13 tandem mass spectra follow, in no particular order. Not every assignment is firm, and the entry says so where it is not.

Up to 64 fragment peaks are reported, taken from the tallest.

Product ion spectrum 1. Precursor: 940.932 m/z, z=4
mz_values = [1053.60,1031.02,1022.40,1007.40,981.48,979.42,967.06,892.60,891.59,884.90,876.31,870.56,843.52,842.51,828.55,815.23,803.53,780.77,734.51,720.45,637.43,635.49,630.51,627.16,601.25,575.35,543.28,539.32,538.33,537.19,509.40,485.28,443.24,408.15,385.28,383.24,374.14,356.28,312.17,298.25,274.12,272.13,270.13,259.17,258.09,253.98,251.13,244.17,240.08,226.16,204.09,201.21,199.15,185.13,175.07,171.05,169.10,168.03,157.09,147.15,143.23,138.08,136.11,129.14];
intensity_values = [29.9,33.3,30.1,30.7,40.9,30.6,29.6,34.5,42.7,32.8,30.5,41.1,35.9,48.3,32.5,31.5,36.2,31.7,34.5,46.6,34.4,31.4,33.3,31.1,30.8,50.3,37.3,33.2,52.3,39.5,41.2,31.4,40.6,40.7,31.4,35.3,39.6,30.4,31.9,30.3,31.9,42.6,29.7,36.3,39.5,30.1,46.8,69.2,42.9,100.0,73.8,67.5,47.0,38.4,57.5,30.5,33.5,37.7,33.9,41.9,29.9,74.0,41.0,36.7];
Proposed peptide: no reliable match

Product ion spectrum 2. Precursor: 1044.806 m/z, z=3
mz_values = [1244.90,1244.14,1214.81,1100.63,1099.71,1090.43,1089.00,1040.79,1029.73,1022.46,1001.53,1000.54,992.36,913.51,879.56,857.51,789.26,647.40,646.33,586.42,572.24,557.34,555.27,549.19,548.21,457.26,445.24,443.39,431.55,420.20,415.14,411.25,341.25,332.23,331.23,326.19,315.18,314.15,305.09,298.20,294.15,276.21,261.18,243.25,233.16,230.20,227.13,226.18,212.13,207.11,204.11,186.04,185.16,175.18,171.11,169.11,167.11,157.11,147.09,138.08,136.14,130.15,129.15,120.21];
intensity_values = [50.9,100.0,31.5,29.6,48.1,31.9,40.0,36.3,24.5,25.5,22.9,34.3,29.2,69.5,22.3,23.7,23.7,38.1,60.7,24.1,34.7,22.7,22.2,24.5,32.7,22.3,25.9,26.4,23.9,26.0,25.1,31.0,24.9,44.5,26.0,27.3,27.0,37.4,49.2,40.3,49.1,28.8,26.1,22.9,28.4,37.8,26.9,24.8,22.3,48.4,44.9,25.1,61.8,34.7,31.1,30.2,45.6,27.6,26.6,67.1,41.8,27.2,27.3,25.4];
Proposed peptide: no reliable match

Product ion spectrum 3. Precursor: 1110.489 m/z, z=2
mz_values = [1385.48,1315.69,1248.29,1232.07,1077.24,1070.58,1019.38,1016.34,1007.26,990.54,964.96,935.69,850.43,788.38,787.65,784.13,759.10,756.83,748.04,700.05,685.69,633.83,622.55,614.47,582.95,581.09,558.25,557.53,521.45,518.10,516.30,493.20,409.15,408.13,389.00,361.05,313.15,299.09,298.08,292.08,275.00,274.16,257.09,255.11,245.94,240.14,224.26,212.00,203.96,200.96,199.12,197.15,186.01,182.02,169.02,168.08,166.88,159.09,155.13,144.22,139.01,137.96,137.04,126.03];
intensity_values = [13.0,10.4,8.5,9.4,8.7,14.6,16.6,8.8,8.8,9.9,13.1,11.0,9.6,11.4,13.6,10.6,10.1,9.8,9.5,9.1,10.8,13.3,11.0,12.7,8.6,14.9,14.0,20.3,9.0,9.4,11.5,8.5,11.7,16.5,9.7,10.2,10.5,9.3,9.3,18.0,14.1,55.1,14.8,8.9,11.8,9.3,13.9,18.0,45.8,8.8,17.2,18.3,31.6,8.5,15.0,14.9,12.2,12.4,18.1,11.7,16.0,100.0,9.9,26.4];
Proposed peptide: none found

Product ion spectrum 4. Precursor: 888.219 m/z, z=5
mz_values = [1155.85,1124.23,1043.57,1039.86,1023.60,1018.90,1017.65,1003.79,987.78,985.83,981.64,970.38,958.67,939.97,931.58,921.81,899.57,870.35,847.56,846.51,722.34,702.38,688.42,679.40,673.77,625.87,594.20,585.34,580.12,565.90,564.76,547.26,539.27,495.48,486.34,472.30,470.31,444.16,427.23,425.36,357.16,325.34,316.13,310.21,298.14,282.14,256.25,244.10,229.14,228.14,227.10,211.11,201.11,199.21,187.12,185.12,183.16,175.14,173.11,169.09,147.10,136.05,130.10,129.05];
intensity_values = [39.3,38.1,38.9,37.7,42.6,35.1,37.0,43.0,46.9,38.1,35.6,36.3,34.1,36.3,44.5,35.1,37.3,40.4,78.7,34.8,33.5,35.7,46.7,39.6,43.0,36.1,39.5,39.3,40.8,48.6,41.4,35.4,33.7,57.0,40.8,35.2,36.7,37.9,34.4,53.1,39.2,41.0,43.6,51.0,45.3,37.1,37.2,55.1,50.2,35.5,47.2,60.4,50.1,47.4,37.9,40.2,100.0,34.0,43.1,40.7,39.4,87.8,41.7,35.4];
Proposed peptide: unknown

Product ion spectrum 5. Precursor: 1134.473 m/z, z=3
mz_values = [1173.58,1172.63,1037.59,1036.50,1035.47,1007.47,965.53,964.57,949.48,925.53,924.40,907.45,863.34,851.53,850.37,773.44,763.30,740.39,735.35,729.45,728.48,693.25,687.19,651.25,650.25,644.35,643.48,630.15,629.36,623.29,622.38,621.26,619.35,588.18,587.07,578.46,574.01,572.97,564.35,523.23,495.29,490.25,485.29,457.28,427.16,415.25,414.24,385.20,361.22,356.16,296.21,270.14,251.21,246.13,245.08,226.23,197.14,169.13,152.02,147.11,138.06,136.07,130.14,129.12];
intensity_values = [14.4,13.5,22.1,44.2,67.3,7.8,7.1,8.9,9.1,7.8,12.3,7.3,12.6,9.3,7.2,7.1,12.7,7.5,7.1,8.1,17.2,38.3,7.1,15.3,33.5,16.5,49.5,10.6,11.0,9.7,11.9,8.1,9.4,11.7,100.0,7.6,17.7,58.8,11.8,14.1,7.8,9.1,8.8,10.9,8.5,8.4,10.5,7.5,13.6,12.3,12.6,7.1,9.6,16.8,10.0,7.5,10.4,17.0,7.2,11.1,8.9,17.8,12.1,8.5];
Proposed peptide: unassigned

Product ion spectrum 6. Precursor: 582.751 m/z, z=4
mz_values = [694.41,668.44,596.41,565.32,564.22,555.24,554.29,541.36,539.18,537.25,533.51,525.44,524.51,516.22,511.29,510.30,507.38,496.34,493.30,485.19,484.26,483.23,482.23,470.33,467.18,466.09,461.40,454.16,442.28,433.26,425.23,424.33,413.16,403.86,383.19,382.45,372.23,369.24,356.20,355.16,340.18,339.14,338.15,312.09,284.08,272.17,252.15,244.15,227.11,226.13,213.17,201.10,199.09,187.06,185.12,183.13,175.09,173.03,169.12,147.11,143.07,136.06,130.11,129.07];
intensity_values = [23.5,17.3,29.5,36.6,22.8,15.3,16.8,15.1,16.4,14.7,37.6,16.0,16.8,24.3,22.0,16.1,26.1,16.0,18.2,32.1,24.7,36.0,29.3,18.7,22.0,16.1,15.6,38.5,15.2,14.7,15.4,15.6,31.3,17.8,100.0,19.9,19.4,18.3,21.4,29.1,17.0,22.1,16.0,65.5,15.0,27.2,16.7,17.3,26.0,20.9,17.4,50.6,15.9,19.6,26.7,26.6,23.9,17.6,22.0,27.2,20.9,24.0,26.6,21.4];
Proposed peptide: RCM(ox)PARPGFPSS(ph)PAPGSS(ph)PPR [0.25]; SDDDYEDYASNKTWVLT(ph)PK as its M+1 isotope [0.15]; RCM(ox)PARPGFPS(ph)S(ph)PAPGSSPPR [0.10]; RCM(ox)PARPGFPSS(ph)PAPGS(ph)SPPR [0.05]
Interpreted peaks, assuming the first: 175.09: y1, 272.17: y2, 369.24: y3, 312.09: y5 2+, 565.32: b10 2+, 129.07: a1

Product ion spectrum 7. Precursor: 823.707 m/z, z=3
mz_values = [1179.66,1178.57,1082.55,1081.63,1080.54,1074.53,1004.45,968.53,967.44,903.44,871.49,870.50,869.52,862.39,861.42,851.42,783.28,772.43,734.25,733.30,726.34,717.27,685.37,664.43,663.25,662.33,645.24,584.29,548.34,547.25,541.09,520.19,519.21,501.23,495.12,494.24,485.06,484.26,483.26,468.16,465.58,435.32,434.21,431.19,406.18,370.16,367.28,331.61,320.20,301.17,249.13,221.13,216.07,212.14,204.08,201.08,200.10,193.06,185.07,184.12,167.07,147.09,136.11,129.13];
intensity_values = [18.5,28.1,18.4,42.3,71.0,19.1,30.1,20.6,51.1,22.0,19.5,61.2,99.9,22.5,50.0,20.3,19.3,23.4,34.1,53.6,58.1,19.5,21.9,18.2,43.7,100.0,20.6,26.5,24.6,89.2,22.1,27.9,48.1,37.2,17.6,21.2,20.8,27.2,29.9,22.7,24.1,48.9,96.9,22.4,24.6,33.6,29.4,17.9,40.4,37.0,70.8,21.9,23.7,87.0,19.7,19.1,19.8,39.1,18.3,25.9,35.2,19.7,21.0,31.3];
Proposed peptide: (-h2o)-EHANIDAQSGSQAPNPSTTIS(ph)PGK [0.98]
Calculated mass: 2468.0969 Da; Bond coverage: 14 of 23; Organism: Mus musculus
Interpreted peaks: 147.09: y1, 204.08: y2, 301.17: y3, 468.16: y4, 783.28: y7, 967.44: y9, 1178.57: y11, 249.13: b2, 320.20: b3, 434.21: b4, 547.25: b5, 662.33: b6, 331.61: b6 2+, 367.28: b7 2+, 861.42: b8, 431.19: b8 2+, 129.13: y1-H2O, 370.16: y4-H3PO4, 483.26: y5-H3PO4, 584.29: y6-H3PO4, 685.37: y7-H3PO4, 772.43: y8-H3PO4, 1080.54: y11-H3PO4, 645.24: b6-NH3, 1074.53: b11-H2O, 221.13: a2, 406.18: a4, 733.30: b7 or y14 2+, 548.34: b5 13C, 663.25: b6 13C, 862.39: b8 13C, 968.53: y9 13C, 1081.63: y11-H3PO4 13C

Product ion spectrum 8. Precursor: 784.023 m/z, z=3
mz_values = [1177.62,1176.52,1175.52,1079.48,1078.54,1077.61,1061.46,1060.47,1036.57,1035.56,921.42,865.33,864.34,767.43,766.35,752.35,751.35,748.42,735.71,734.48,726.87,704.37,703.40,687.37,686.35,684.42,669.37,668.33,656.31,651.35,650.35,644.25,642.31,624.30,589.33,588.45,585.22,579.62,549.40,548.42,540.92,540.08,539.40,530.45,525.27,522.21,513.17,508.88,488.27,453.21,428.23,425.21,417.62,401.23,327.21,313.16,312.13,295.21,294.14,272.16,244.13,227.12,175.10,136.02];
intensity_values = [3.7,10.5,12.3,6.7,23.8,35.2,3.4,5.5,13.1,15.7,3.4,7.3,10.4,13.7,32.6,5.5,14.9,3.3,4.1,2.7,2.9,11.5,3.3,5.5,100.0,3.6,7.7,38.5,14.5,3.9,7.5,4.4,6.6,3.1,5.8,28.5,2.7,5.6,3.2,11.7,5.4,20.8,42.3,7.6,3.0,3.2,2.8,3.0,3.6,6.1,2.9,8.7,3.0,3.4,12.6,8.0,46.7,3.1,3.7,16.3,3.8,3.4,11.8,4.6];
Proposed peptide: VATLDLVCET(ph)FM(ox)LMM(ox)NLHR as its M+1 isotope [0.50]; VATLDLVCET(ph)FMLM(ox)M(ox)NLHR as its M+1 isotope [0.35]; VATLDLVCET(ph)FM(ox)LM(ox)MNLHR as its M+1 isotope [0.10]
Interpreted peaks, assuming the first: 175.10: y1, 312.13: y2, 425.21: y3, 539.40: y4, 686.35: y5, 1077.61: y8, 703.40: y10 2+, 272.16: b3, 766.35: b13 2+, 294.14: y2-H2O, 668.33: y5-H2O, 1060.47: y8-NH3, 244.13: a3, 684.42: a7, 751.35: p-H3PO4 3+, 687.37: y5 13C, 1061.46: y8-NH3 13C, 1078.54: y8 13C

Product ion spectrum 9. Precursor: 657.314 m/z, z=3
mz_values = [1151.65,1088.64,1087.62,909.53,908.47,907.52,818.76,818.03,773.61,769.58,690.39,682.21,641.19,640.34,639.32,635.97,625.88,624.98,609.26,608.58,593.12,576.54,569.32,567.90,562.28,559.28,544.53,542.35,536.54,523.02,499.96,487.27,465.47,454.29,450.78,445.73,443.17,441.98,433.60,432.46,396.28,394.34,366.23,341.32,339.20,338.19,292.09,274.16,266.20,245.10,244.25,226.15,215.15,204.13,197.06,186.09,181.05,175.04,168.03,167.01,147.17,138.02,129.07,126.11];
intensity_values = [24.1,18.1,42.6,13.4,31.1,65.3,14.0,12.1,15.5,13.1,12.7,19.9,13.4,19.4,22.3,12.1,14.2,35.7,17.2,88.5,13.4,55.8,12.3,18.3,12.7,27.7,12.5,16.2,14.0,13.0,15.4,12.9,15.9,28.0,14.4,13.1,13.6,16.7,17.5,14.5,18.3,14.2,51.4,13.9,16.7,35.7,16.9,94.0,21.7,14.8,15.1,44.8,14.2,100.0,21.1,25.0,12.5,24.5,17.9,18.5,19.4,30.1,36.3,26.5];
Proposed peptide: no peptide assigned

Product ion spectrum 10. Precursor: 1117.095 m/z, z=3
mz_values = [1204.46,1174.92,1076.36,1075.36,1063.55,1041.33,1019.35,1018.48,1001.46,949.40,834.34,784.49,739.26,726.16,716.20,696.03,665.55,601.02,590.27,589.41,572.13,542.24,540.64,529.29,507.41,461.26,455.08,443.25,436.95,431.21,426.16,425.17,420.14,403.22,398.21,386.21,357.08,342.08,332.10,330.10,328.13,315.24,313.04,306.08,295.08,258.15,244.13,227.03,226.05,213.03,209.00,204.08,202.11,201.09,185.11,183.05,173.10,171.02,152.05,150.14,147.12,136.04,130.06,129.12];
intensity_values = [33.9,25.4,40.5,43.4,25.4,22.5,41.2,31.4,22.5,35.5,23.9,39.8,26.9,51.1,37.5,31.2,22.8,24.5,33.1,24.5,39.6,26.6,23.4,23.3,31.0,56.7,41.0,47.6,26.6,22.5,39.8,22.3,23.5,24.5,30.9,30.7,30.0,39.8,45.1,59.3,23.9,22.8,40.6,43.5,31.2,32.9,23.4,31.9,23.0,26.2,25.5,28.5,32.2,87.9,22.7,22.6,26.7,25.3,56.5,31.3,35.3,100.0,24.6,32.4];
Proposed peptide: not identified

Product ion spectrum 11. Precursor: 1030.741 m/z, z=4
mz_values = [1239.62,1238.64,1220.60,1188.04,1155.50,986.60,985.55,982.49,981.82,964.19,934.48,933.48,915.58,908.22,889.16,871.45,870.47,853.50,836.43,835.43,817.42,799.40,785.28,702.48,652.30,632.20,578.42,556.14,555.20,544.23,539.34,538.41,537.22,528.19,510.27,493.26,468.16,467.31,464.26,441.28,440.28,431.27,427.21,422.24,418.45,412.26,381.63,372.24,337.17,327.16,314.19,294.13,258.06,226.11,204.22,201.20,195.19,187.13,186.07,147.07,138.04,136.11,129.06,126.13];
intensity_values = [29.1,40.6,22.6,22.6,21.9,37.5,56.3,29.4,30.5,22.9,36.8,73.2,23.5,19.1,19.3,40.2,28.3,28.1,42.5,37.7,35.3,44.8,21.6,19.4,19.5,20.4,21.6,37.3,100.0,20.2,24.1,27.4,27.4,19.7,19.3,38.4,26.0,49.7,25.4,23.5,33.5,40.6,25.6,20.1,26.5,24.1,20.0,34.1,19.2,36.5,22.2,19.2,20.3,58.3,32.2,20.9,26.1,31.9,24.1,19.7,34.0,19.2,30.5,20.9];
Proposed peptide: no reliable match

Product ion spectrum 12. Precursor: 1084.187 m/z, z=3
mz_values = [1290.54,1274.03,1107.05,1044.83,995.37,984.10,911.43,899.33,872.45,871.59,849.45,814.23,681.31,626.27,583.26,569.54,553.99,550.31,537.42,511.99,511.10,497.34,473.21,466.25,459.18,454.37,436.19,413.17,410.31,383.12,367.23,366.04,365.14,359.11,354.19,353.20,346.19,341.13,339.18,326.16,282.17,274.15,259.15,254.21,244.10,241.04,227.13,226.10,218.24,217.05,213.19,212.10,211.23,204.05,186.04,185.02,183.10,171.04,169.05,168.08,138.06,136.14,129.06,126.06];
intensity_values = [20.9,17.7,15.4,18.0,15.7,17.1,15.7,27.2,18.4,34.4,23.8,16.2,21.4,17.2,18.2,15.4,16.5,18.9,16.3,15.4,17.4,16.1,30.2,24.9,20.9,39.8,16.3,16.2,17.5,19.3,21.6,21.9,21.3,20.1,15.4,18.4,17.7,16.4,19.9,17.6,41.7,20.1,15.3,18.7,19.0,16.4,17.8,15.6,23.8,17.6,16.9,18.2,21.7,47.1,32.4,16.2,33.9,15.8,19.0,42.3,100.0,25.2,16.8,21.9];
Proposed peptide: no reliable match

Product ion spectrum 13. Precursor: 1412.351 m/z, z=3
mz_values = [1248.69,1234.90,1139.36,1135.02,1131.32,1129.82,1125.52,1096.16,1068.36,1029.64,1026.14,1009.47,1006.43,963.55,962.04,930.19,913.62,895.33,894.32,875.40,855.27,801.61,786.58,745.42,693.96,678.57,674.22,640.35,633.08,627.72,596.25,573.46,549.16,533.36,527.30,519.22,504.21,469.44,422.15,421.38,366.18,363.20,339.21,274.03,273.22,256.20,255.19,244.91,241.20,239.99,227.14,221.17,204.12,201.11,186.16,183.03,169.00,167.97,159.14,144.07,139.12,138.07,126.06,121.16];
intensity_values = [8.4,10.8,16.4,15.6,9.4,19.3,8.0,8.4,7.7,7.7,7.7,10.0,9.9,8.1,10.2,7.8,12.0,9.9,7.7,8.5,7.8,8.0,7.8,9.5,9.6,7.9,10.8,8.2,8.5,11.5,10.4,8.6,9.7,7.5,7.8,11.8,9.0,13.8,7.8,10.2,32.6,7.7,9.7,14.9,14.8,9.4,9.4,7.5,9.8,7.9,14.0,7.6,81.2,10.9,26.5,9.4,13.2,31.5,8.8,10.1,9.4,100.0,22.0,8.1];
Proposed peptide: no reliable match

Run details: The sample under study is from Mus musculus. Instrument for these spectra: Orbitrap Fusion Lumos. Fragment tolerance: 0.5 m/z.